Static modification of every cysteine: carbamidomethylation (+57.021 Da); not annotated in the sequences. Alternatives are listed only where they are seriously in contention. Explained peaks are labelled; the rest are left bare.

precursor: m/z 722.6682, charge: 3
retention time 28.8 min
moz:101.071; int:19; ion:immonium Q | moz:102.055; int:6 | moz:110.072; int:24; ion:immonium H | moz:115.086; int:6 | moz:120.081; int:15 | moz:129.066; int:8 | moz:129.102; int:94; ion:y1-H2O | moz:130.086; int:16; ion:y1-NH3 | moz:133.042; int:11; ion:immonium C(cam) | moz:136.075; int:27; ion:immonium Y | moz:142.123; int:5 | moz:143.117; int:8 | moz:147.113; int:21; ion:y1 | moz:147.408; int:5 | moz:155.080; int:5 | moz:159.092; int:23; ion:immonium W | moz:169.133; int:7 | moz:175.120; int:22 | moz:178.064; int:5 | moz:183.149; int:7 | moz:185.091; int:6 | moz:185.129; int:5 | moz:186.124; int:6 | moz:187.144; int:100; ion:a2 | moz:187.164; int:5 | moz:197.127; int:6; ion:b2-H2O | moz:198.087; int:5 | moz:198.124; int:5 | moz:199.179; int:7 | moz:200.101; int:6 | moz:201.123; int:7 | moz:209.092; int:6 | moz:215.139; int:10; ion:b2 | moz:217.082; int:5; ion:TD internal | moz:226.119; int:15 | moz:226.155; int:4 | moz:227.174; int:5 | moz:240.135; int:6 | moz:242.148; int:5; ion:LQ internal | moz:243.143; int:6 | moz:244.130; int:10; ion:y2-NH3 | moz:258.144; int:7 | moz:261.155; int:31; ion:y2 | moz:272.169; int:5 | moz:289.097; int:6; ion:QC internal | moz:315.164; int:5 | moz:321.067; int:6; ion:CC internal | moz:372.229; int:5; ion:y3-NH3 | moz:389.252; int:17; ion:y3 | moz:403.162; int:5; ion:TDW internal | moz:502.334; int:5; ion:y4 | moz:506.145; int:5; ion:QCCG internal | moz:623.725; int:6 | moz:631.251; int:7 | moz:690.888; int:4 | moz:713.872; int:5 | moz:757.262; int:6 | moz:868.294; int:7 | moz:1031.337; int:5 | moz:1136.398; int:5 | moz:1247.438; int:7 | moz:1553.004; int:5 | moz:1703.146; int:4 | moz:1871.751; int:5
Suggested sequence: TLQCCGQHNYTDWIKNK, probability 90%
Explained intensity: 62% | Cleavages seen: 5 of 16 | Stretches of unproven order: T1-L2, Q3-W13

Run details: Experimental condition: run type: standard. Fragment ions were generated by HCD. Sample: chemically synthesised peptides.